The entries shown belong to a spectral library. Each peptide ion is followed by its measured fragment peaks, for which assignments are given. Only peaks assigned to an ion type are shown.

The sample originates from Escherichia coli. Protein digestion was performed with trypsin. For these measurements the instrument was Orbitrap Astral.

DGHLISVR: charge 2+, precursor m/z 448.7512
587.386 = 100.0 y5+
474.303 = 79.1 y4+
110.071 = 62.5 immonium H
310.114 = 55.6 b3+
362.725 = 51.0 y6++
175.119 = 37.8 y1+
361.219 = 23.2 y3+
440.237 = 19.8 p-NH3++
423.198 = 18.7 b4+
ID confidence: 99%